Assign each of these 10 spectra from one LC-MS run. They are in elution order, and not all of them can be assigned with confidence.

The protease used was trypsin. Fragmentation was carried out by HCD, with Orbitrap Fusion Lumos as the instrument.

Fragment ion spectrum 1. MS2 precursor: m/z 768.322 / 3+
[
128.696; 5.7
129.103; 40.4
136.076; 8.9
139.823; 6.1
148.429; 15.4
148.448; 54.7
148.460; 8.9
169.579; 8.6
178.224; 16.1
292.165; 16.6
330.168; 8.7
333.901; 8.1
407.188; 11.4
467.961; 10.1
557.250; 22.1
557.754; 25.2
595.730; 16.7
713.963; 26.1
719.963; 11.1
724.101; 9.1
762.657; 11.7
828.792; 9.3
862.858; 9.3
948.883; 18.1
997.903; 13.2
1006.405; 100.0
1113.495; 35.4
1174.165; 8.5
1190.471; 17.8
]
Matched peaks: 1113.495: y_9, 557.250: y_9²⁺, 862.858: y_14²⁺, 948.883: y_16²⁺ +GD, 1006.405: y_17²⁺ +D, 713.963: y_18³⁺ +K, 292.165: b_2 +YK, 407.188: b_3 +D, 1190.471: b_10, 595.730: b_10²⁺, 129.103: y_1-H2O, 136.076: immonium Y, 557.754: y_9²⁺+i
Peptide: YKDGDQC(cam)EGHPC(cam)LNQGHC(cam)K, 60%

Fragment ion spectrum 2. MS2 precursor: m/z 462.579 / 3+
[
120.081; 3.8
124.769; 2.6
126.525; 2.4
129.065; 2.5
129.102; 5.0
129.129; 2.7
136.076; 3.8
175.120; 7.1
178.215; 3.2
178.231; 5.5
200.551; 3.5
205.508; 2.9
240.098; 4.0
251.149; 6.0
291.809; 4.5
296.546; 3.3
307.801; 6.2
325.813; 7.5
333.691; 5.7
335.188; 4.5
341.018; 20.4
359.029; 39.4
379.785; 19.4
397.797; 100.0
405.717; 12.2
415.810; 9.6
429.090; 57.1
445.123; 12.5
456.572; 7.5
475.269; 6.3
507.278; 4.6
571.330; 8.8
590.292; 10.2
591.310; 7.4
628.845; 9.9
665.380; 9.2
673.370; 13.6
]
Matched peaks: 175.120: y_1 +R, 475.269: y_4 +TQA, 590.292: y_5 +D, 507.278: y_9²⁺, 571.330: y_10²⁺ +K, 628.845: y_11²⁺ +D, 456.572: precursor-H2O³⁺
Peptide: (ac)-SDKRPAVDTQAR, 75%

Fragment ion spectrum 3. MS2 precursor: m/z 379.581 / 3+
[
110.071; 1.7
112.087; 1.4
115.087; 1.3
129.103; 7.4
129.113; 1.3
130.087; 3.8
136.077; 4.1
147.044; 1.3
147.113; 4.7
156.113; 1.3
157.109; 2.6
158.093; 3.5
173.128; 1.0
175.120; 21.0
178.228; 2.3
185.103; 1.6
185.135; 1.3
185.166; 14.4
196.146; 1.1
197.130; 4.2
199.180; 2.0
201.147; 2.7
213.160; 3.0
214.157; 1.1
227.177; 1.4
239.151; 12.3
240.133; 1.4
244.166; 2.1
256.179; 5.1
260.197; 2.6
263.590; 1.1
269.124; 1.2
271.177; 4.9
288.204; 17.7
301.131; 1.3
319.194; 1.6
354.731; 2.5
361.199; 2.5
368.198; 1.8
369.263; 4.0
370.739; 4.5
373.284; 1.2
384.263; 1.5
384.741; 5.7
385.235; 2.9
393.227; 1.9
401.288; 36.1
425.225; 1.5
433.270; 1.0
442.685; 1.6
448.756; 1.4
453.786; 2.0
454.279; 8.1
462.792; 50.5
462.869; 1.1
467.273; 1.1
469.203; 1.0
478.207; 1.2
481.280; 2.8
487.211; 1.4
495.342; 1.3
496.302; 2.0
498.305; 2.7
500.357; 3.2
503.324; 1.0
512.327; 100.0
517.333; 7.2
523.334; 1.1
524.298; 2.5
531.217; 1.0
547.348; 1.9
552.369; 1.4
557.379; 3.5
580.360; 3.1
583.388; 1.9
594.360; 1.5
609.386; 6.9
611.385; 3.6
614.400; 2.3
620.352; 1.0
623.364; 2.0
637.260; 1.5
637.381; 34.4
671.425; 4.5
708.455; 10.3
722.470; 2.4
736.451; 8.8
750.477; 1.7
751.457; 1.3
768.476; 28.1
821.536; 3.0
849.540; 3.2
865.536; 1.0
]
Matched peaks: 175.120: y_1 +R, 288.204: y_2 +L, 401.288: y_3 +L, 201.147: y_3²⁺, 500.357: y_4 +V, 557.379: y_5 +G, 614.400: y_6 +G, 671.425: y_7 +G, 768.476: y_8 +P, 384.741: y_8²⁺, 462.792: y_9²⁺ +R, 512.327: y_10²⁺ +V, 213.160: b_2 +LV, 369.263: b_3 +R, 185.135: b_3²⁺, 523.334: b_5 +PG, 580.360: b_6 +G, 637.381: b_7 +G, 319.194: b_7²⁺, 736.451: b_8 +V, 849.540: b_9 +L, 157.109: y_1-H2O, 158.093: y_1-NH3, 271.177: y_2-NH3, 384.263: y_3-NH3, 454.279: y_9-NH3²⁺, 620.352: b_7-NH3, 185.166: a_2, 495.342: a_5, 609.386: a_7, 708.455: a_8, 821.536: a_9, 199.180: internal-LL-CO, 227.177: internal-LL, 256.179: internal-VR, 269.124: internal-PGGG, 481.280: internal-PGGGVL, 112.087: immonium R-NH3, 129.113: immonium R
Peptide: LVRPGGGVLLR, 99%
Mods: none

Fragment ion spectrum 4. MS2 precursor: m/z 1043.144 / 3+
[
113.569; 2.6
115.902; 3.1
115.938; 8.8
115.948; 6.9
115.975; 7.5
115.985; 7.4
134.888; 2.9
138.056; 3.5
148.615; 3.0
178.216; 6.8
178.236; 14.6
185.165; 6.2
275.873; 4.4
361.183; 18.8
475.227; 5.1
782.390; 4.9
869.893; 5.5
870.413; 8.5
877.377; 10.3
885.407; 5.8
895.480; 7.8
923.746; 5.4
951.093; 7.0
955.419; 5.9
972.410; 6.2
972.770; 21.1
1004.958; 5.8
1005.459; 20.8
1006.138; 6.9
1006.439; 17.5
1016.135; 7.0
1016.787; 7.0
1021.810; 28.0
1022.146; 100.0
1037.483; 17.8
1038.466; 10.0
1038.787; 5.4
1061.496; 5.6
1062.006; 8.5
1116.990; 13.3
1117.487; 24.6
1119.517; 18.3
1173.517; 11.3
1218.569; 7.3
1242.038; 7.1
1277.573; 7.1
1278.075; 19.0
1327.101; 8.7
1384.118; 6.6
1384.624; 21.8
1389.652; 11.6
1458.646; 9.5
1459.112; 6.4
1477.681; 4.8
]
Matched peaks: 361.183: y_3 +GER, 877.377: y_7, 1006.439: y_8 +E, 1119.517: y_9 +L, 1218.569: y_10 +V, 1389.652: y_12 +GN, 1116.990: y_18²⁺, 1173.517: y_19²⁺ +I, 1242.038: y_20²⁺ +H, 1277.573: y_21²⁺ +A, 1327.101: y_22²⁺ +V, 1384.624: y_23²⁺ +D, 475.227: b_4, 782.390: b_7 +VAH, 895.480: b_8 +I, 869.893: b_14²⁺, 955.419: b_16²⁺ +GN, 1004.958: b_17²⁺ +V, 1061.496: b_18²⁺ +L, 1384.118: b_23²⁺, 1117.487: b_19-NH3²⁺, 185.165: a_2, 1021.810: precursor-CH4SO³⁺, 1037.483: precursor-NH3³⁺, 1062.006: b_18²⁺+i, 1278.075: y_21²⁺+i
Peptide: LVM(ox)DVAHIHEEC(cam)C(cam)KGNVLEC(cam)LQDGER, 90%
Mods: oxidation on M3, carbamidomethylation on C12, carbamidomethylation on C13 and carbamidomethylation on C20

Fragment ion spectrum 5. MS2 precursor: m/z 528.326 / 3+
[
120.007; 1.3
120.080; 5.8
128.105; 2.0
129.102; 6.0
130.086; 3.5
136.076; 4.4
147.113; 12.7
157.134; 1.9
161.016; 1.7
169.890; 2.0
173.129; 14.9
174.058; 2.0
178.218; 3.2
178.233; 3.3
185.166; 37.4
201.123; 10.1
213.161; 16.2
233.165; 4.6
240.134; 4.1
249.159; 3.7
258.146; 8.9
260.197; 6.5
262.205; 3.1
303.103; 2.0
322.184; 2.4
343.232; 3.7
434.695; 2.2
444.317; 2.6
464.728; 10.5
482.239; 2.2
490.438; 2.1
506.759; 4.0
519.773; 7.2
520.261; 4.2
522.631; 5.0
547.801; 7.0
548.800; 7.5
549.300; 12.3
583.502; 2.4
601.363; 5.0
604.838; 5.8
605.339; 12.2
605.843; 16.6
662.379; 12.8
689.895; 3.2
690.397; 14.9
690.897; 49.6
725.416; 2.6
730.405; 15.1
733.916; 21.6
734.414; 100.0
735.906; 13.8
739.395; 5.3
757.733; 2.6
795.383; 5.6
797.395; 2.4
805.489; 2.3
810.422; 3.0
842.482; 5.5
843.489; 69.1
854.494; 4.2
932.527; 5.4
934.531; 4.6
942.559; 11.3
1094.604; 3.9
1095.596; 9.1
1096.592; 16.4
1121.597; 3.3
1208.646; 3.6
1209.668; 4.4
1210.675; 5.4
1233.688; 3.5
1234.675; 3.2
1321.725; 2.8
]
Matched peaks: 147.113: y_1 +K, 260.197: y_2 +L, 258.146: b_2 +KE, 549.300: b_10²⁺, 1210.675: b_11 +L, 605.843: b_11²⁺, 662.379: b_12²⁺ +L, 129.102: y_1-H2O, 130.086: y_1-NH3, 240.134: b_2-H2O
Peptide: KERPGSEVLTLLLK, 45%

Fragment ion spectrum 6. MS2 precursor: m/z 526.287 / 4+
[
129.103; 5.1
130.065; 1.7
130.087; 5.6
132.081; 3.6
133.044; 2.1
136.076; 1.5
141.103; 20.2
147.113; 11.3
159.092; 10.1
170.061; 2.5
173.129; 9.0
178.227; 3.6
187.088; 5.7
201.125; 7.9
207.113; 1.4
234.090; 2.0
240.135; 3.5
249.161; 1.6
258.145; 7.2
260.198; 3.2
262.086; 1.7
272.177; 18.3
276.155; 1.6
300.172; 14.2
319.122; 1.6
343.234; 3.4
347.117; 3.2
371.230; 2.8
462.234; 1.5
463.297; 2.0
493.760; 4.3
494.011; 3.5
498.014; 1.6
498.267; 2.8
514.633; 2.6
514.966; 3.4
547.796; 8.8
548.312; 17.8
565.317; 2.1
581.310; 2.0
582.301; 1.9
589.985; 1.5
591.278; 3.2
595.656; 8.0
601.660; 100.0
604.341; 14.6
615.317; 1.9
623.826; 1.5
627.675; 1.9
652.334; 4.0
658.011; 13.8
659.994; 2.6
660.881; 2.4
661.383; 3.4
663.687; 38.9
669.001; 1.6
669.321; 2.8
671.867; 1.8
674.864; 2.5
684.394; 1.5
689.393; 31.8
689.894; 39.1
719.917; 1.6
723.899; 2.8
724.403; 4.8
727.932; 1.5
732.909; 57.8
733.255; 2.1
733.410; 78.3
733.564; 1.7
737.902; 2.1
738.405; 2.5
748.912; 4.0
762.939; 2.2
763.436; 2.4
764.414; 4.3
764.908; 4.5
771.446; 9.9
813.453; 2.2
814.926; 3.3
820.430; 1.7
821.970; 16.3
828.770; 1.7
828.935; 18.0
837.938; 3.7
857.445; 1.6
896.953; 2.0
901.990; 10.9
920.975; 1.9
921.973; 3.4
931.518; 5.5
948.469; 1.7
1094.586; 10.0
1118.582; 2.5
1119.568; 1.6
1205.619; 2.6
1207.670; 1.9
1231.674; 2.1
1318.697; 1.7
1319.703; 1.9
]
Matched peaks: 147.113: y_1 +K, 276.155: y_2 +E, 463.297: y_8²⁺, 727.932: y_12²⁺, 771.446: y_13²⁺ +S, 514.633: y_13³⁺, 821.970: y_14²⁺ +T, 548.312: y_14³⁺, 901.990: y_15²⁺ +C(cam), 601.660: y_15³⁺, 663.687: y_16³⁺ +W, 498.014: y_16⁴⁺, 300.172: b_2 +LW, 857.445: b_14²⁺, 129.103: y_1-H2O, 130.087: y_1-NH3, 258.145: y_2-H2O, 371.230: y_3-H2O, 762.939: y_13-NH3²⁺, 813.453: y_14-NH3²⁺, 272.177: a_2, 133.044: immonium C(cam), 159.092: immonium W, 498.267: y_16⁴⁺+i, 514.966: y_13³⁺+i, 763.436: y_13-NH3²⁺+i
Peptide: LWC(cam)TSFRPELVRPALEK, 99%
Mods: carbamidomethylation on C3
Probable co-eluting peptide: ISGLIYEETRGVLK, charge 3, m/z 526.64; its peaks: 201.125: b_2, 260.198: y_2, 931.518: y_8, 1094.586: y_9, 1207.670: y_10, 1318.697: b_12

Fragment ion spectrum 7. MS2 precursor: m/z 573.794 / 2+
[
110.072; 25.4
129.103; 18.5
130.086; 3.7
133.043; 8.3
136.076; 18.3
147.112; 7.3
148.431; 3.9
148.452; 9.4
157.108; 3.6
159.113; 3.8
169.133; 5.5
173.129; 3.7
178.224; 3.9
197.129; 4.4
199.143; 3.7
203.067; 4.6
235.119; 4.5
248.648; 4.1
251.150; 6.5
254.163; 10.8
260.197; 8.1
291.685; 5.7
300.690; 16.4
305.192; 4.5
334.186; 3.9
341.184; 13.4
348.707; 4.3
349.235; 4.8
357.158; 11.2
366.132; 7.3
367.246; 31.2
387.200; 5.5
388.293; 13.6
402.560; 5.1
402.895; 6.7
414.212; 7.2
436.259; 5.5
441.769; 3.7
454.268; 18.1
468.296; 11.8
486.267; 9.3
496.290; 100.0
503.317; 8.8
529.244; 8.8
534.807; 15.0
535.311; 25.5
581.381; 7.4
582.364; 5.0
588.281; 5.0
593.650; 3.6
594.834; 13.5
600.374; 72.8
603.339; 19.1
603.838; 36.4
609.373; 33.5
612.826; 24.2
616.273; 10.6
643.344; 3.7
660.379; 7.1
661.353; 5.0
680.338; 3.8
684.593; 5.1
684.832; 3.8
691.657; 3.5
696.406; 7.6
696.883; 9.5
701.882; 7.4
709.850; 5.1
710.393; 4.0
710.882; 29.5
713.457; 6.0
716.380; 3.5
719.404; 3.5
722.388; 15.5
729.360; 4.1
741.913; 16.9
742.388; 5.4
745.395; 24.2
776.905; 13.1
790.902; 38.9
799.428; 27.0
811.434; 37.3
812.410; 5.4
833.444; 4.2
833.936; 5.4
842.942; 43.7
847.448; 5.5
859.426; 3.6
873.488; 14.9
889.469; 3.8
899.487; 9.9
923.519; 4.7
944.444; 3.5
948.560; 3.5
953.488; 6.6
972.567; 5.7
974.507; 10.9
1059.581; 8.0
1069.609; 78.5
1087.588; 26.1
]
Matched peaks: nothing assigned
Peptide: unidentified

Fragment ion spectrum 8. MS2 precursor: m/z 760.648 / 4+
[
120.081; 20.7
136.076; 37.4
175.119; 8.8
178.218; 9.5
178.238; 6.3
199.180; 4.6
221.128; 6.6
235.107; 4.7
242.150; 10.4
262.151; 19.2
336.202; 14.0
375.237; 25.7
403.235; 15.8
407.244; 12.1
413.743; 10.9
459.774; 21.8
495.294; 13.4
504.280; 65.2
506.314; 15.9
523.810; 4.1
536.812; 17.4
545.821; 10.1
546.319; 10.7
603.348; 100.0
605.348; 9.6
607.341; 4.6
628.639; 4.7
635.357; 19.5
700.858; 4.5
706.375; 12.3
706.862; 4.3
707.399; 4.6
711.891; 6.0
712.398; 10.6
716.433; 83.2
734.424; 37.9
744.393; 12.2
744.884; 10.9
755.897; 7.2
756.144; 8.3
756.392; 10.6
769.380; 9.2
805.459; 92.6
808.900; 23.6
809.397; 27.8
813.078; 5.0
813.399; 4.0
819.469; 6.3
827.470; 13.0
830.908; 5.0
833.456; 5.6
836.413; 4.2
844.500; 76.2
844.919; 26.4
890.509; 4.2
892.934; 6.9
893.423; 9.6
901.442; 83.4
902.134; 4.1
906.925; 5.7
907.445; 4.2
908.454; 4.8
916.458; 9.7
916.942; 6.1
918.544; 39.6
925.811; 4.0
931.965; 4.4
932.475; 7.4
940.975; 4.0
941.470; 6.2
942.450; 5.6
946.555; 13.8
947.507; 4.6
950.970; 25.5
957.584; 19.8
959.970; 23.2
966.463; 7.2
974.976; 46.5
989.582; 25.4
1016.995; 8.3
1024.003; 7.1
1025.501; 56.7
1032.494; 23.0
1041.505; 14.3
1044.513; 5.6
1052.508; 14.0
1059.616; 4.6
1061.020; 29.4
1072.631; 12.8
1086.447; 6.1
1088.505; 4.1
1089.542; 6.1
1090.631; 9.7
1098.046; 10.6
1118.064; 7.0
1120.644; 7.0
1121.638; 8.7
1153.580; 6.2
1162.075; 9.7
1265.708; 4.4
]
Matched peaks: 175.119: y_1 +R, 734.424: y_6, 805.459: y_7 +A, 403.235: y_7²⁺, 918.544: y_8 +L, 459.774: y_8²⁺, 603.348: y_11²⁺ +SSL, 242.150: b_2 +QL, 769.380: b_13²⁺, 1118.064: b_20²⁺, 1153.580: b_21²⁺ +A, 1052.508: b_19-H2O²⁺, 756.144: precursor-H2O⁴⁺, 756.392: precursor-NH3⁴⁺, 120.081: immonium F
Peptide: QLQFTTWPDHSVPEAPSSLLAFVELAR, 60%

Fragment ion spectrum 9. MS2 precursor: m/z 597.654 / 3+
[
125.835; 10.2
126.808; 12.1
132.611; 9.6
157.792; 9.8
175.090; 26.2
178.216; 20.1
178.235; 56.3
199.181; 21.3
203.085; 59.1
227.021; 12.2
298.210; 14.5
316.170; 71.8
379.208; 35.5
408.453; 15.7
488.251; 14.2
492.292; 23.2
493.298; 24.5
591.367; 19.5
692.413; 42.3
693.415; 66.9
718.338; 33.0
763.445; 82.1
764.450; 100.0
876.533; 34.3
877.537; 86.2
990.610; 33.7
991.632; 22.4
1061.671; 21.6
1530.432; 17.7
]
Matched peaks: 488.251: y_8²⁺, 379.208: b_4, 492.292: b_5 +L, 591.367: b_6 +V
Peptide: GLAHLVAGPAVRADRC(cam)Q, 70%
Probable co-eluting peptide: MALLATVLGRF, charge 2, m/z 596.35; its peaks: 203.085: b_2, 316.170: b_3, 692.413: y_6, 763.445: y_7, 876.533: y_8

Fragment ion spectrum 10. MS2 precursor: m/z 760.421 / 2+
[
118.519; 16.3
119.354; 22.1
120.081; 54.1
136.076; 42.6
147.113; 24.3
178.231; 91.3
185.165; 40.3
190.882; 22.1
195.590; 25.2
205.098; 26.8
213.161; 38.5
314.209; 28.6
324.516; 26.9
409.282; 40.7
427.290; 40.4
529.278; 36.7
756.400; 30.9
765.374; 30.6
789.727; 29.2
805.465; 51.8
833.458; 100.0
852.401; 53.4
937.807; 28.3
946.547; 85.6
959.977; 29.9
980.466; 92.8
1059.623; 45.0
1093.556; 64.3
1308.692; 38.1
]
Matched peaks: 765.374: y_6, 852.401: y_7 +S, 980.466: y_8 +Q, 1093.556: y_9 +I, 213.161: b_2 +VL, 314.209: b_3 +T, 427.290: b_4 +L, 409.282: b_4-H2O, 185.165: a_2, 120.081: immonium F
Peptide: VLTLIQSWADAFR, 95%
Mods: none